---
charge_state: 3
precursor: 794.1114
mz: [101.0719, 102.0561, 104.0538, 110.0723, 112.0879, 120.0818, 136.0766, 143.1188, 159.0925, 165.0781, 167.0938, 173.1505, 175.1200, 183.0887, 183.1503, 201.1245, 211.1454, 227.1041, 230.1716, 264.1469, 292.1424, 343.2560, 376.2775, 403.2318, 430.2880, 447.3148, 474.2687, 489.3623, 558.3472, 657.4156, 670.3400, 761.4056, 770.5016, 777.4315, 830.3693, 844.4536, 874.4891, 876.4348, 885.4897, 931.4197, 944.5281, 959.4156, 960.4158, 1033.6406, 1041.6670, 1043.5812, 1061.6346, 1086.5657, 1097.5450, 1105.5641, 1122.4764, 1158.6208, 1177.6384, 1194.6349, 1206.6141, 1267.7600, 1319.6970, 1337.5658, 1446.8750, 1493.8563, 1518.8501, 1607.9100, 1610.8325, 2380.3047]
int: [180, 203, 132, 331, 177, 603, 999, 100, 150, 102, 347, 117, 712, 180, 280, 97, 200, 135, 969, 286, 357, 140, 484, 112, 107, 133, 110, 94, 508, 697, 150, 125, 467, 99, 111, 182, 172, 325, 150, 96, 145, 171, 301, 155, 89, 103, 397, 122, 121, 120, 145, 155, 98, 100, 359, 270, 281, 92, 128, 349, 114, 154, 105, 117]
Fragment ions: y1 at 175.12 | y3 at 403.23 | y9 at 1105.56 | y10 at 1206.61 | y11 at 1319.70 | y13 at 1610.83 | b2 at 430.29 | b3 at 558.35 | b4 at 657.42 | b5 at 770.50 | b7 at 1061.63 | b11 at 1518.85 | a7 at 1033.64 | imm Q at 101.07 | imm E at 102.06 | imm H at 110.07 | imm R-NH3 at 112.09 | imm F at 120.08 | cleaved tag at 230.17
Sequence: (+229.16)-TVQVIPH(+57.02)ITNEIQAFVER
Posterior probability: 0.70
Alternatives: none of these, probability 0.30
Neutral mass: 2379.312 Da

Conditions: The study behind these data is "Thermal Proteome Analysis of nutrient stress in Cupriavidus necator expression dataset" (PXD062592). Species of origin: Cupriavidus necator H16. Experimental condition: strain: H16; material: cells. The protease here was trypsin. Acquisition was done on Q Exactive. The peak lists were processed by MaxQuant, which moves fragments of known charge to their 1+ m/z.